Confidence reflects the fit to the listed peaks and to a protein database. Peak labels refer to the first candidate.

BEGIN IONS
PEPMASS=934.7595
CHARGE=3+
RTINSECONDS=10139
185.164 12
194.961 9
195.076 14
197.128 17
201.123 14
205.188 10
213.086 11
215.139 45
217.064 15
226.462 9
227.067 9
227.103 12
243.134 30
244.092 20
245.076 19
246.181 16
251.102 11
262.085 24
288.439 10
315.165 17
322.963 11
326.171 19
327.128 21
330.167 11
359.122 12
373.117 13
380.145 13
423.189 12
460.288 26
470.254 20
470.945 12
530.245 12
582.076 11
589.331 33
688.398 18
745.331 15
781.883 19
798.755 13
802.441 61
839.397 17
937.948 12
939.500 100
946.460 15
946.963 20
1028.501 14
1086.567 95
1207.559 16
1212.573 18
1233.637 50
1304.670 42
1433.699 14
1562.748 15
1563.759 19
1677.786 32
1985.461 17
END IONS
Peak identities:
  460.288 y4
  589.331 y5 +E
  688.398 y6 +V
  802.441 y7 +N
  939.500 y8 +H
  470.254 y8²⁺
  1086.567 y9 +F
  1233.637 y10 +F
  1304.670 y11 +A
  1562.748 y13 +EE
  781.883 y13²⁺
  1677.786 y14 +D
  839.397 y14²⁺
  946.460 y16²⁺ +TL
  243.134 b2 +LE
  937.948 y16-NH3²⁺
  326.171 b3-CH4SO
  215.139 a2
  227.067 int(ED-H2O)
  244.092 int(NE)
  245.076 int(ED)
  262.085 int(M(+15.99)N)
  330.167 int(TLD)
  359.122 int(NED)
  380.145 int(DYT)
  946.963 y16²⁺+i
  1563.759 y13+i
Candidates:
1. LEM(+15.99)NEDYTLDEEAFFHNVETALR | almost certain
Formula: C122H180N30O44S
Calculated mass: 2801.2490 Da
Explained intensity: 68%
Bonds covered: 12 of 22
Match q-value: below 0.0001
Species: Chlorobaculum tepidum
Observed mass: 2801.257 Da
Residues whose order the peaks leave open: L1-E2, M3-Y7, T8-L9, T20-R23

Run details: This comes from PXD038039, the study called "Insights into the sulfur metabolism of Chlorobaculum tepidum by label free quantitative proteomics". Material from Chlorobaculum tepidum TLS was analysed. The sample was digested using trypsin. Fragmentation = HCD.